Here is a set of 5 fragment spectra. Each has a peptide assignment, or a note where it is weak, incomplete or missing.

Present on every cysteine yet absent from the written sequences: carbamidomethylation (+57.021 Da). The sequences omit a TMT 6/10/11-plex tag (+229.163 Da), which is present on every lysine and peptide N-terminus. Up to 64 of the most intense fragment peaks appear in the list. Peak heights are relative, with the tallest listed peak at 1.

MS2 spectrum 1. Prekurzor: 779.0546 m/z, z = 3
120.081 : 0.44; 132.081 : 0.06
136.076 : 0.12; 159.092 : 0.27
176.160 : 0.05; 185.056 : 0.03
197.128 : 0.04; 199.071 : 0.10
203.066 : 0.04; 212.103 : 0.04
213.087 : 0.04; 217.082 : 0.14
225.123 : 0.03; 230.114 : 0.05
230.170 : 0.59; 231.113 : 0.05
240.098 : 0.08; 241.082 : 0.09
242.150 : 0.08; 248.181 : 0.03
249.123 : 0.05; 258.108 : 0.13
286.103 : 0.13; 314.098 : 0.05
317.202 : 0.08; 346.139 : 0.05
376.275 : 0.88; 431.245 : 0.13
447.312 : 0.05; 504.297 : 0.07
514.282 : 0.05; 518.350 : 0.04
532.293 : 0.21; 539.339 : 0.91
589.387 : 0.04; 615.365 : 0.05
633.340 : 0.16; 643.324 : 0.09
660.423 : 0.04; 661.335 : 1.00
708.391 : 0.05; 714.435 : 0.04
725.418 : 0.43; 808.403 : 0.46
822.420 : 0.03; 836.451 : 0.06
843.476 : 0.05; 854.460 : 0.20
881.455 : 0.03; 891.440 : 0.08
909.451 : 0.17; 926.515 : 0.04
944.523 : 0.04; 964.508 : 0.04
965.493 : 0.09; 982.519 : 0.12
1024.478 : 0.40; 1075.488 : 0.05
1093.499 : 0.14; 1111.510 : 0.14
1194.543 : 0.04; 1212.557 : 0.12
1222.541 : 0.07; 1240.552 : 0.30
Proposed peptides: {"SNTEFTDSEIQEWYK": 0.99}
Modifications: only the fixed ones | Elemental formula: C99[13C]8H157N21[15N]2O35 | Mass error: -0.1 ppm | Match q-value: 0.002
Interpreted peaks: 120.081 is immonium F; 136.076 is immonium Y; 159.092 is immonium W; 185.056 is internal DS-18; 199.071 is internal TD-18; 203.066 is internal DS; 217.082 is internal TD; 230.114 is internal QE-28; 230.170 is intact tag; 231.113 is internal FT-18; 240.098 is internal QE-18; 242.150 is internal IQ; 249.123 is internal FT; 258.108 is internal QE; 317.202 is b1; 376.275 is y1; 431.245 is b2; 504.297 is a3; 514.282 is b3-18; 532.293 is b3; 539.339 is y2; 633.340 is a4; 643.324 is b4-18; 661.335 is b4; 708.391 is y3-17; 725.418 is y3; 808.403 is b5; 836.451 is y4-18; 854.460 is y4; 881.455 is a6; 891.440 is b6-18; 909.451 is b6; 964.508 is y5-18; 965.493 is y5-17; 982.519 is y5; 1024.478 is b7; 1093.499 is b8-18; 1111.510 is b8; 1212.557 is a9; 1222.541 is b9-18; 1240.552 is b9

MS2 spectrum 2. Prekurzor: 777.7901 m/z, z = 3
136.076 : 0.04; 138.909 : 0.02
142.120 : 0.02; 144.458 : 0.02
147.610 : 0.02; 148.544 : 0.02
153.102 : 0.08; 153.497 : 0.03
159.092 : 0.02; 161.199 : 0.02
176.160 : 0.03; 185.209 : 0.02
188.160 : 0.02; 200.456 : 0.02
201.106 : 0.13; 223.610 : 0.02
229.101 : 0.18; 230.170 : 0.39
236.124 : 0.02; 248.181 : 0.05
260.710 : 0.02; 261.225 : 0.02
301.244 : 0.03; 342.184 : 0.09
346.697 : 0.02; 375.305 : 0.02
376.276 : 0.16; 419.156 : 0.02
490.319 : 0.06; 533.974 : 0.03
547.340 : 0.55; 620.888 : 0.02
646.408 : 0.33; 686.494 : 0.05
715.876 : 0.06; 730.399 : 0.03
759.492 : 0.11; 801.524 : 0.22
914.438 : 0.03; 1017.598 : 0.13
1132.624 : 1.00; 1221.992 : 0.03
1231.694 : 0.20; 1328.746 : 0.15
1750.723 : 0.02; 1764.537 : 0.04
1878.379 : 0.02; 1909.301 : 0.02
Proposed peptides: {"VKDAEEVPM[+15.9949]VLVGNK": 0.95}
Modifications: oxidation on M9 | Elemental formula: C95[13C]12H182N21[15N]3O30S | Mass error: -0.1 ppm | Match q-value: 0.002
Interpreted peaks: 230.170 is intact tag; 301.244 is a1; 376.276 is y1; 490.319 is y2; 547.340 is y3; 646.408 is y4; 686.494 is b2; 730.399 is y11^2; 759.492 is y5; 801.524 is b3

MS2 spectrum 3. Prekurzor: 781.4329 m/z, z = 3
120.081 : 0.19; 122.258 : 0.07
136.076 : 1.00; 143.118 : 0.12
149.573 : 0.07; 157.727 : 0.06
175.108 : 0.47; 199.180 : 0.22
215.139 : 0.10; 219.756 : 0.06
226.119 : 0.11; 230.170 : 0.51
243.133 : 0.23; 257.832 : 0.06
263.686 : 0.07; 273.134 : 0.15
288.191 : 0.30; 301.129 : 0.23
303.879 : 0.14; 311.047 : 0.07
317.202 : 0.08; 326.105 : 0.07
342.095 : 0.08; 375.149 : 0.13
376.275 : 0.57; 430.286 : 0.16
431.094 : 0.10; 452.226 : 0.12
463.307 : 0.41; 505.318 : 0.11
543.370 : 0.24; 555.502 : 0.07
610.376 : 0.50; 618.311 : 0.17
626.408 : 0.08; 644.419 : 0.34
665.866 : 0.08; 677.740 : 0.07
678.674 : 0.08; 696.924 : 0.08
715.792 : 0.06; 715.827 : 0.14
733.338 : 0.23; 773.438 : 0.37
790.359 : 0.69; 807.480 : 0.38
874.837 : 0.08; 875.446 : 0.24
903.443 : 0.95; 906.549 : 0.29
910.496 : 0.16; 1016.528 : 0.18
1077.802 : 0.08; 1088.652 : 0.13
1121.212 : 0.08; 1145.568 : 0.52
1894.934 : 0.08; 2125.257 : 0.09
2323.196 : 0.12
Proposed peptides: {"SIITYVVTYYHYFSK": 0.99}
Modifications: only the fixed ones | Elemental formula: C109[13C]8H170N20[15N]2O28 | Mass error: +0.2 ppm | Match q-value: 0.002
Interpreted peaks: 120.081 is immonium F; 136.076 is immonium Y; 230.170 is intact tag; 317.202 is b1; 376.275 is y1; 430.286 is b2; 463.307 is y2; 543.370 is b3; 610.376 is y3; 626.408 is b4-18; 644.419 is b4; 773.438 is y4; 807.480 is b5; 906.549 is b6; 910.496 is y5; 1088.652 is b8-18

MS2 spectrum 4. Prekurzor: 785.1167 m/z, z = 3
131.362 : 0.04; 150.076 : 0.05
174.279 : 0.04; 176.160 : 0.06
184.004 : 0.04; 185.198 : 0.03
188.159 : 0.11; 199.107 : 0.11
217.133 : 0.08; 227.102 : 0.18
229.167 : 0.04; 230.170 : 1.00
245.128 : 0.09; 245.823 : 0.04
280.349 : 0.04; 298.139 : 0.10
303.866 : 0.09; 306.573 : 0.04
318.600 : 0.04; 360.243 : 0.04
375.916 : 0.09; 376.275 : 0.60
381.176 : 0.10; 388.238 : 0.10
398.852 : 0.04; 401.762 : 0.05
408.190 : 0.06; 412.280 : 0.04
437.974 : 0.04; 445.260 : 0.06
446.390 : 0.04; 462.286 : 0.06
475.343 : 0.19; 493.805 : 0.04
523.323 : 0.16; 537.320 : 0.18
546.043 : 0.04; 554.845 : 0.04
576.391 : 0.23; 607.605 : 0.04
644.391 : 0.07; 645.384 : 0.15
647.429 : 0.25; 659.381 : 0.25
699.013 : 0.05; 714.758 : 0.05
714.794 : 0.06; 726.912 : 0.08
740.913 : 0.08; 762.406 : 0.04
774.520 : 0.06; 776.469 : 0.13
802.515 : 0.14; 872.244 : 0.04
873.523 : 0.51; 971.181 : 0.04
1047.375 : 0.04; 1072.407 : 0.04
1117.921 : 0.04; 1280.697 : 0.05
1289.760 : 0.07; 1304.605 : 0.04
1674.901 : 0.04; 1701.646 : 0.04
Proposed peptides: {"RAVPRQDIDSPNAGATVK": 0.90}
Modifications: only the fixed ones | Elemental formula: C95[13C]8H175N29[15N]2O31 | Mass error: +0.1 ppm | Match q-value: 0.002
Interpreted peaks: 230.170 is intact tag; 376.275 is y1; 475.343 is y2; 576.391 is y3; 647.429 is y4

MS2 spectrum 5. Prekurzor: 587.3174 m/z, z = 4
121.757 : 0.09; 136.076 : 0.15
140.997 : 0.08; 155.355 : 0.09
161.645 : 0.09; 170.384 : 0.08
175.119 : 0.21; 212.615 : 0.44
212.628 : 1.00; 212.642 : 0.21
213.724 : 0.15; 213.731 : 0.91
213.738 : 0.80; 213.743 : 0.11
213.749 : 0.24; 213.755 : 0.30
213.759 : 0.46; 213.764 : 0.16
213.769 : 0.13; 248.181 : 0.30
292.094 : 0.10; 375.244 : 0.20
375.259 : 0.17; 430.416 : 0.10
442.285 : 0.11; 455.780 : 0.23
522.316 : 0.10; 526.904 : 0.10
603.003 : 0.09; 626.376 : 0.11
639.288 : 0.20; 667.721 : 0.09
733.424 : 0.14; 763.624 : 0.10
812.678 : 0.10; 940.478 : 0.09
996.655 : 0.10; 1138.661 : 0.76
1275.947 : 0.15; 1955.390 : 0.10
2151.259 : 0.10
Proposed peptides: not identified

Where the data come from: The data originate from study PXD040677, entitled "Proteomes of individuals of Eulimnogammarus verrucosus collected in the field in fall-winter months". Experimental condition: organism: Eulimnogammarus verrucosus; material: whole body; setting: lake littoral, field collected. Protease: trypsin. Acquisition was done on Q Exactive HF. Fragment m/z values are singly charged equivalents where a charge could be assigned, and as recorded otherwise.